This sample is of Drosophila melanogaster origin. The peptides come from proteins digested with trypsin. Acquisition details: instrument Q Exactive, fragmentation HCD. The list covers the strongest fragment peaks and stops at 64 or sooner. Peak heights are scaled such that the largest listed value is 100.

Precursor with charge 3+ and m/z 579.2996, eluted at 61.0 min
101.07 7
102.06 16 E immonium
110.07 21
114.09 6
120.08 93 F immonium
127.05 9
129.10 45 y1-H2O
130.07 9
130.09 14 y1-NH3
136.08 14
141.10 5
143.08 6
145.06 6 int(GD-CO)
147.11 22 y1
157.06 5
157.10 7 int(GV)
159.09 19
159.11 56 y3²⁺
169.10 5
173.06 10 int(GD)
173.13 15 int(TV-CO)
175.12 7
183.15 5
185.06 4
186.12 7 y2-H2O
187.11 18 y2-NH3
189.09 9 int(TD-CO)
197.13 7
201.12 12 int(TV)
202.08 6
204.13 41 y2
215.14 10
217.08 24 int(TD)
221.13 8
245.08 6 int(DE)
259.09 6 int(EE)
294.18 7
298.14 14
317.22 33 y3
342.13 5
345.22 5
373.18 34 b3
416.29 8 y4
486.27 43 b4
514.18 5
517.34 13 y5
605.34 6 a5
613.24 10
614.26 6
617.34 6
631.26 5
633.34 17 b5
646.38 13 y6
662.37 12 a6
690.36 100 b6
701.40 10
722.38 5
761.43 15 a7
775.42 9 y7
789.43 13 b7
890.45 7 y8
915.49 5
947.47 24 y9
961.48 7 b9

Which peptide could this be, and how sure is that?
RTDIFGVGDEETVIGK, 0.99

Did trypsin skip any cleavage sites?
The missed-cleavage count is 1, with no cut after R1.

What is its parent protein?
Splicing factor 3A subunit 1 (Sf3a1, Q9VEP9), residues 481 to 496.

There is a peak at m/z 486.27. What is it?
m/z 486.27: b4, the first 4 residues (RTDI), charge 1+.